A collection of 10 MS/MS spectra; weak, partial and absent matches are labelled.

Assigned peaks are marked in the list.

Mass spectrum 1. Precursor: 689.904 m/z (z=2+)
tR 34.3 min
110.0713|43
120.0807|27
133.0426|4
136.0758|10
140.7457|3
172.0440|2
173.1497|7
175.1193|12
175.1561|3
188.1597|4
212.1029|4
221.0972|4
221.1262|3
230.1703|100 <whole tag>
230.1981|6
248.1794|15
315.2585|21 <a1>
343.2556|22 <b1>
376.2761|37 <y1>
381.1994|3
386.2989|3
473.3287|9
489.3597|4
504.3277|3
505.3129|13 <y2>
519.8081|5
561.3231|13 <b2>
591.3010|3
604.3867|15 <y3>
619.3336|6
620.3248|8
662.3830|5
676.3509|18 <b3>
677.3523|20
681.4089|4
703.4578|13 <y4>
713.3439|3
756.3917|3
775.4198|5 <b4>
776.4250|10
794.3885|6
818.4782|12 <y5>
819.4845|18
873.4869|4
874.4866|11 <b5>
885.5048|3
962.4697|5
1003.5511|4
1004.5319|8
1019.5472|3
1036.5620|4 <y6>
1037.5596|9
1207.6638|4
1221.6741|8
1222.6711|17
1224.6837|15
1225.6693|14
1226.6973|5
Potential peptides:
1. (+229.16)-IW(+31.99)DVVEK(+229.16)	90%
Theoretical neutral mass: 1377.7910 Da | Bonds covered: 6 of 6

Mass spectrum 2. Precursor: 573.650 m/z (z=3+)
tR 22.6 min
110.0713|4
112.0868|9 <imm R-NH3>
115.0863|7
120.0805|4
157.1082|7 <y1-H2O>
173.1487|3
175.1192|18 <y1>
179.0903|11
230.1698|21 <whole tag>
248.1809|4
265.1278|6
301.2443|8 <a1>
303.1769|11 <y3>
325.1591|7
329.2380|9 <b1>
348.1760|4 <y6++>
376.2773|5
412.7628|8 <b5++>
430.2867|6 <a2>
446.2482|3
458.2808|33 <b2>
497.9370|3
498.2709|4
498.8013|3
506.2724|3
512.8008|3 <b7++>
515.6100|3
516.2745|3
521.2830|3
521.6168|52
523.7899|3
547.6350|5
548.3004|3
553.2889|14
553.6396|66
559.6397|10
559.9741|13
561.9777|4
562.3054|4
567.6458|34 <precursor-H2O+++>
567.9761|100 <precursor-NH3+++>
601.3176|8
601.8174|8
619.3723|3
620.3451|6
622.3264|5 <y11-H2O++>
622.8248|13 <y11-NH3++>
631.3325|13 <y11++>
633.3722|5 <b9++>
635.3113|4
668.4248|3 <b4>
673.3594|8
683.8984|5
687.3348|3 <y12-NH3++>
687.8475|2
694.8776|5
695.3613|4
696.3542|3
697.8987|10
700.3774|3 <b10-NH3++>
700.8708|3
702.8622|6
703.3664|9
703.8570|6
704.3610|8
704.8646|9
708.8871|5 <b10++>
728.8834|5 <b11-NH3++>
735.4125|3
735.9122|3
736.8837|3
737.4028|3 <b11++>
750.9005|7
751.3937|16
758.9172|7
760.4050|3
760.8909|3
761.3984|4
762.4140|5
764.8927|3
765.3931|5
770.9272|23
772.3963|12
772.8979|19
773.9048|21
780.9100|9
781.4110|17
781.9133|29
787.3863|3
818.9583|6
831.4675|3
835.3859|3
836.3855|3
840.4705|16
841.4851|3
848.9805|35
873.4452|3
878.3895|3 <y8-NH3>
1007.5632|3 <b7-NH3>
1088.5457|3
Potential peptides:
1. (+229.16)-VEPLRAELQEGAR with a sodium ion in place of a proton (+21.982 Da) (unlocalised)	90%

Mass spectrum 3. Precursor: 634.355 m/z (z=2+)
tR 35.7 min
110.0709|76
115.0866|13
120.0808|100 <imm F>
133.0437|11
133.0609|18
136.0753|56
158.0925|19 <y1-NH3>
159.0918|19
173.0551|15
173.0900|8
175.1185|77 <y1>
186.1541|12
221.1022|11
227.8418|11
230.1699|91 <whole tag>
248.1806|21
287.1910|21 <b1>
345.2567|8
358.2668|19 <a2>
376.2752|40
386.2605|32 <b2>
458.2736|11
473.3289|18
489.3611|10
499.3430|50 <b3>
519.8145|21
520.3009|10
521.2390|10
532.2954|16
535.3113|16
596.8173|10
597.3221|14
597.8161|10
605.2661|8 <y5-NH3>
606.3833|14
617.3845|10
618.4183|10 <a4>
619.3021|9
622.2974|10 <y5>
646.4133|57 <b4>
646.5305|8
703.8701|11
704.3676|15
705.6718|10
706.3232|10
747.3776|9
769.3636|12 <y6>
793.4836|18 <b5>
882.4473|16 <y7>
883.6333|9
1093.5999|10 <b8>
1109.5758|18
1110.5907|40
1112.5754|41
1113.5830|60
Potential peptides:
1. (+229.16)-GVLFFQGDR	99%
Theoretical neutral mass: 1266.6924 Da | Bonds covered: 6 of 8 | Specificity: one end was not made by the enzyme

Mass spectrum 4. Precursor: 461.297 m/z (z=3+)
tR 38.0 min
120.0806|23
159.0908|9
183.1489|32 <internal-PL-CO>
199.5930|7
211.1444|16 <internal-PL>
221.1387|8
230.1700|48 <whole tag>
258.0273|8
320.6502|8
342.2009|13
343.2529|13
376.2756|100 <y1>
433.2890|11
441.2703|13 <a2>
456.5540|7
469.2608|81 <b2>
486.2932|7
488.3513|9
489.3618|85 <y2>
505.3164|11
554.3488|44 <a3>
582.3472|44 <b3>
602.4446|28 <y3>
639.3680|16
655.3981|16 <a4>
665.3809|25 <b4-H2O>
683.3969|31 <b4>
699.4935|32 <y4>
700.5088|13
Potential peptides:
1. (+229.16)-E(-18.01)QLTPLIK(+229.16)	90%
Theoretical neutral mass: 1380.8746 Da | Bonds covered: 6 of 7

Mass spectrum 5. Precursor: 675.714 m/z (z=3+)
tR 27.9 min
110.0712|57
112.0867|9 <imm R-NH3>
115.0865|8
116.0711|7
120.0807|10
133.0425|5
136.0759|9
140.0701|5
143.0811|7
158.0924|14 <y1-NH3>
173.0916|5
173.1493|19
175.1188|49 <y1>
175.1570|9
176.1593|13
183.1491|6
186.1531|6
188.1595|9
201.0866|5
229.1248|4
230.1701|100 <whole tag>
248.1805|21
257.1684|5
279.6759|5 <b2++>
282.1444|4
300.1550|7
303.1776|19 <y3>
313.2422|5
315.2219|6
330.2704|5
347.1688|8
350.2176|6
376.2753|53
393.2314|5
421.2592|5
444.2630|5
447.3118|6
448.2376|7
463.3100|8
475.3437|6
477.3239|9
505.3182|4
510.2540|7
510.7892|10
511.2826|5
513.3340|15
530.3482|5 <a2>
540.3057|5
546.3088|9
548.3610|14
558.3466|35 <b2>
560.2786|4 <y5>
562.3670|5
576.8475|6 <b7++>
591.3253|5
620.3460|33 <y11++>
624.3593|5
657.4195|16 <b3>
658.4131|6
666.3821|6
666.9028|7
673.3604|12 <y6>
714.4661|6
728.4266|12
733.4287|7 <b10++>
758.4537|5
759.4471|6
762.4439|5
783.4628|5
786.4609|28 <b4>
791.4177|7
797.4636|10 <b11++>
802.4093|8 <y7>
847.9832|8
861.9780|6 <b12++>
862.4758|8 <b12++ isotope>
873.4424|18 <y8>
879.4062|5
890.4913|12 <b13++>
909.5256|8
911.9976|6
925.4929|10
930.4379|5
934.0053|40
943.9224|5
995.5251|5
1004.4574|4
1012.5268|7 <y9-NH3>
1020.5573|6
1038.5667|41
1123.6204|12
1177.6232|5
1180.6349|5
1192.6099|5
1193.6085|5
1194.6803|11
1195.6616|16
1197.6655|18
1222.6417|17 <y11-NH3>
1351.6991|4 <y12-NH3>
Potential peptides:
1. (+229.16)-QK(+72.02)VEPLRAELQEGAR	75%
2. other	25%

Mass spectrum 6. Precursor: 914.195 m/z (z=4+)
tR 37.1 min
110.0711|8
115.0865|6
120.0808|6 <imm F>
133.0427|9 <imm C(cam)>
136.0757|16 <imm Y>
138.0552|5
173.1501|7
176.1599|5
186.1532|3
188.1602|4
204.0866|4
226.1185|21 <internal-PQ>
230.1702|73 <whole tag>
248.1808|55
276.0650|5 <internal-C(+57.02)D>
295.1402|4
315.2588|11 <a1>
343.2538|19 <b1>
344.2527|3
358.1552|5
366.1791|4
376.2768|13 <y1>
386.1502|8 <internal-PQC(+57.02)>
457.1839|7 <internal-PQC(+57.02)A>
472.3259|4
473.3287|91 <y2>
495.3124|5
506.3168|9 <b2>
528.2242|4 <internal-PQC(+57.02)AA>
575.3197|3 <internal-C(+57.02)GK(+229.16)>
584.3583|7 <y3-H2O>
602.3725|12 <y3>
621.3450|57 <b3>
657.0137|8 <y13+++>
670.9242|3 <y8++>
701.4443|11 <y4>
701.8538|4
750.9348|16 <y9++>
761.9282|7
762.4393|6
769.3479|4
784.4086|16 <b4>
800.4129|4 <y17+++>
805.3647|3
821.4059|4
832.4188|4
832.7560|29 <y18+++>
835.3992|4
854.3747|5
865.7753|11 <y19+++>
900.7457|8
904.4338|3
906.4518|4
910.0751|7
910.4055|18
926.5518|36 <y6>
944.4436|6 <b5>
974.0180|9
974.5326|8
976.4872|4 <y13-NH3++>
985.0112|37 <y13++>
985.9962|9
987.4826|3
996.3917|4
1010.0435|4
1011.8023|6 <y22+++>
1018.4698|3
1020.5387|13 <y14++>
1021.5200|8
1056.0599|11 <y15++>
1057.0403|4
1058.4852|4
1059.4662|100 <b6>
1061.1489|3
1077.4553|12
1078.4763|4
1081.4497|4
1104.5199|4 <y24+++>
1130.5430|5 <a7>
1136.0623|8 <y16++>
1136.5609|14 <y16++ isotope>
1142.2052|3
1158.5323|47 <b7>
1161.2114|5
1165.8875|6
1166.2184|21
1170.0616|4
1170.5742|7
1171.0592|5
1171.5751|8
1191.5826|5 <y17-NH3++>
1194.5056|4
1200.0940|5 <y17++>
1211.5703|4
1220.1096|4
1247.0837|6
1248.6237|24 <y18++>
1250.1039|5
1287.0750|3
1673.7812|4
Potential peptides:
1. (+229.16)-LYDYC(+57.02)DVPQC(+57.02)AAPSFDC(+57.02)GK(+229.16)PQVEPK(+229.16) plus a sodium ion in place of a proton (+21.982 Da), site not determined	90%

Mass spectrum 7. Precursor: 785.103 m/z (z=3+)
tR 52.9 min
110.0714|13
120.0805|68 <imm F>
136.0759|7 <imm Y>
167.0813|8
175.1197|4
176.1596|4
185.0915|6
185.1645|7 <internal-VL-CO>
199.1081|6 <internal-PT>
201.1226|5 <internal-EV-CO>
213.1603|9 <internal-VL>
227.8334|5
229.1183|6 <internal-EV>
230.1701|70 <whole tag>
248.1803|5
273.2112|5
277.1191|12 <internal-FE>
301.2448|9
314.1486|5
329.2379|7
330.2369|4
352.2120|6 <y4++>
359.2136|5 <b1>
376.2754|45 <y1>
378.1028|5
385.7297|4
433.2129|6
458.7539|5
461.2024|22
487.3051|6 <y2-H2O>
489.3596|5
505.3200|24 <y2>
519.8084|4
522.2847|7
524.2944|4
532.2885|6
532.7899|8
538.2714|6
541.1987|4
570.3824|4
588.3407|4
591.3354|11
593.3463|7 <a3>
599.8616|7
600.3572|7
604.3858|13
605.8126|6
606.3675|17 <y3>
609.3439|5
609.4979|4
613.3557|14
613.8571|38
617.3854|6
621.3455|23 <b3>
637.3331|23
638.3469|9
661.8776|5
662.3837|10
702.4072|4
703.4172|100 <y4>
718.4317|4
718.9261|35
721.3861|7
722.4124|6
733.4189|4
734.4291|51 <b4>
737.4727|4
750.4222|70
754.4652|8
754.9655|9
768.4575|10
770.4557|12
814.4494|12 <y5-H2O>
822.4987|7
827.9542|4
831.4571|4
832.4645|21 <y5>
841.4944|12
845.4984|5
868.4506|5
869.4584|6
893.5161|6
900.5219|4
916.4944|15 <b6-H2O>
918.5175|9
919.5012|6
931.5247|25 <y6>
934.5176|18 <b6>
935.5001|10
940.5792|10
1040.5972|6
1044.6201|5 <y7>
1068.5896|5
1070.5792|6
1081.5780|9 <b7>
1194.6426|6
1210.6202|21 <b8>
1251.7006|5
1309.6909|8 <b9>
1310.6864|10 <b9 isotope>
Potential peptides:
1. (+229.16)-EYVLP(+15.99)SFEVIVEPTEK(+229.16)	70%
2. other	30%

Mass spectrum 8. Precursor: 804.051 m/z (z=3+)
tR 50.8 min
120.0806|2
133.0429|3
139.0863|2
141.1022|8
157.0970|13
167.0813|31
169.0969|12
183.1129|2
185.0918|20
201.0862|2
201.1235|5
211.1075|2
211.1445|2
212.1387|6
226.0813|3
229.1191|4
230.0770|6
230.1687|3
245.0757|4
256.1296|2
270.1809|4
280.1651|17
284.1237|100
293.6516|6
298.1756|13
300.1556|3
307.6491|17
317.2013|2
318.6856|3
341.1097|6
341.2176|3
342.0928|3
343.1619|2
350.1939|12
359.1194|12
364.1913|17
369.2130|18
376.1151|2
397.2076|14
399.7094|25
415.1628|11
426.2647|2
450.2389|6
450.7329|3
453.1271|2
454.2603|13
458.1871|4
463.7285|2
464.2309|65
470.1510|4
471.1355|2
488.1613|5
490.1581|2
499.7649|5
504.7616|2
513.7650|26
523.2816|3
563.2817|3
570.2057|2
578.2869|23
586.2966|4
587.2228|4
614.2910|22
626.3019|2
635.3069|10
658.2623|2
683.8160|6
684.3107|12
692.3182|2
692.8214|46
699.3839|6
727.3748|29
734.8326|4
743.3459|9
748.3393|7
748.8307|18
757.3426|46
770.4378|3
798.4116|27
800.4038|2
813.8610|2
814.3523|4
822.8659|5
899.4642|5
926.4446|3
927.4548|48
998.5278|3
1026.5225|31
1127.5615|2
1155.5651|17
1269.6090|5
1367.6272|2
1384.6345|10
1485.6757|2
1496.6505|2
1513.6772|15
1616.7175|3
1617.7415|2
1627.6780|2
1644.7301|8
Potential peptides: none found

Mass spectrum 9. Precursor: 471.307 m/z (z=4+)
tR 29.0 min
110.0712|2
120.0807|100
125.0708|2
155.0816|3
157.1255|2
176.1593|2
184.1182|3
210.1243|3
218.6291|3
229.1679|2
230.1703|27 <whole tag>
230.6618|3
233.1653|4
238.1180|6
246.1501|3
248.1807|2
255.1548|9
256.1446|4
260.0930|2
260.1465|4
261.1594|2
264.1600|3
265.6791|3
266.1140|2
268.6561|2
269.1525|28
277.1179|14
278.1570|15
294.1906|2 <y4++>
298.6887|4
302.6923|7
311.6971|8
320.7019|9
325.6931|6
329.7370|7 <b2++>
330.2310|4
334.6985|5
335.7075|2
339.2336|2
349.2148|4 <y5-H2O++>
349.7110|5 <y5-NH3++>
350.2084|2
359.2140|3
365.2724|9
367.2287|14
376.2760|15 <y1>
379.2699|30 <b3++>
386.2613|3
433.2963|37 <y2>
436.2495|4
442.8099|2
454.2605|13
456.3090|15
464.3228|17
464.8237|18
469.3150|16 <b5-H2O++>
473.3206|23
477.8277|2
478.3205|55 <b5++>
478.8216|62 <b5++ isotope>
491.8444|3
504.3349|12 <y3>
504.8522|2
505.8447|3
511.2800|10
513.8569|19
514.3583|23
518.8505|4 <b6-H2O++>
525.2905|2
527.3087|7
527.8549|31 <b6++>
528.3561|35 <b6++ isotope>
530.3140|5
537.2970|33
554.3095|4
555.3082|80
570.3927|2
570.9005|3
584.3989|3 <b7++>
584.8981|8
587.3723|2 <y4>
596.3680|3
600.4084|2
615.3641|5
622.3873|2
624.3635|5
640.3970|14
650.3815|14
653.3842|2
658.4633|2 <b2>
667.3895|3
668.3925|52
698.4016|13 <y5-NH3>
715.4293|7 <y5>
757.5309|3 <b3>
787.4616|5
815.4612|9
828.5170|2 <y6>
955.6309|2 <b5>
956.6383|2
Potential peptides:
1. (+229.16)-AK(+229.16)VPTVLQT(-18.01)AGK(+229.16)	90%
Theoretical neutral mass: 1881.2020 Da | Bonds covered: 9 of 11

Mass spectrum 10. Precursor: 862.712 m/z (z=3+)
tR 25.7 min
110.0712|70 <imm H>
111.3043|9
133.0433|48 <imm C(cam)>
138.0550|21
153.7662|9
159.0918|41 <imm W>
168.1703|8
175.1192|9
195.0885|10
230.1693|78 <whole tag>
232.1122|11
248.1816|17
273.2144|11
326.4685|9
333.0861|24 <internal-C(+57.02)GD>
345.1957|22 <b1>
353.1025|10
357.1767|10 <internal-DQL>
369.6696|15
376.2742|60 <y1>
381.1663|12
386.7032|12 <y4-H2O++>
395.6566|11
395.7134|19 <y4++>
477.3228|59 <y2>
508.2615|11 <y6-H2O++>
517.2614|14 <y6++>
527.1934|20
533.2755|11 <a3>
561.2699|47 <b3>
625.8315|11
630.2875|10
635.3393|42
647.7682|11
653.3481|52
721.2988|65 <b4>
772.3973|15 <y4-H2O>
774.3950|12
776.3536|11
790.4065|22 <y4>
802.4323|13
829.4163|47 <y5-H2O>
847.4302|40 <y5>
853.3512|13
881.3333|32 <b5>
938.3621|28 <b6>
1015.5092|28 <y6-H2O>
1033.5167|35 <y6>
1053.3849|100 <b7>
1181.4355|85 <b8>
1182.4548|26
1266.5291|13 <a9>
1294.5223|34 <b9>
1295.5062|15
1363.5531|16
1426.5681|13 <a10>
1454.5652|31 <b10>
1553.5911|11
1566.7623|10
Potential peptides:
1. (+229.16)-DSEC(+57.02)C(+57.02)GDQLC(+57.02)VWGH(+15.99)C(+57.02)TK(+229.16)	70%
2. other	30%

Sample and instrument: This sample is of Homo sapiens origin. The proteins had been digested by trypsin. Mass spectrometer: Orbitrap Exploris 480. Fragmentation method: HCD.